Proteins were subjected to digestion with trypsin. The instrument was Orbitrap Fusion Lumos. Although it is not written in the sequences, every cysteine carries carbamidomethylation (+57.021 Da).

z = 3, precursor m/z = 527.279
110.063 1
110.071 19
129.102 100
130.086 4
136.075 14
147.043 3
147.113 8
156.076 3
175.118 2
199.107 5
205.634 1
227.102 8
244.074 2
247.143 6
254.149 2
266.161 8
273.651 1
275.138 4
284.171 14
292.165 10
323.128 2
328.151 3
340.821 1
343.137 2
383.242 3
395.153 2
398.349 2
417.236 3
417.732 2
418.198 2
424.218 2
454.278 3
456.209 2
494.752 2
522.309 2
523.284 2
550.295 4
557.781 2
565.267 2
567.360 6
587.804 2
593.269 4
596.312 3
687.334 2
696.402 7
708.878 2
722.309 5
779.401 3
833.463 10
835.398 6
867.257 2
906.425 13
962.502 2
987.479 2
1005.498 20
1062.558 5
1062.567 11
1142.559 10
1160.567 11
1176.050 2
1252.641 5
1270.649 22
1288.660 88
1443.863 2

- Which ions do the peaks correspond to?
  147.113 y1 +K, 284.171 y2 +H, 383.242 y3 +V, 454.278 y4 +A, 567.360 y5 +L, 696.402 y6 +E, 833.463 y7 +H, 417.236 y7^2, 1062.567 y9 +TQ, 596.312 y10^2 +E, 1288.660 y11 +P, 708.878 y12^2 +K, 292.165 b2 +YK, 129.102 y1-H2O, 130.086 y1-NH3, 266.161 y2-H2O, 1270.649 y11-H2O, 275.138 b2-NH3, 199.107 int PE-CO, 227.102 int PE, 328.151 int PET, 456.209 int PETQ, 593.269 int PETQH, 722.309 int PETQHE, 110.071 imm. H, 136.075 imm. Y

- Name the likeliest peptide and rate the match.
  YKPETQHELAVHK
Estimated probability: 0.99
Runners-up: none

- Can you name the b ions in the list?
  b2.

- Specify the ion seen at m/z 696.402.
  You are looking at y6 at m/z 696.402, which corresponds to the last 6 residues (ELAVHK), charge 1+.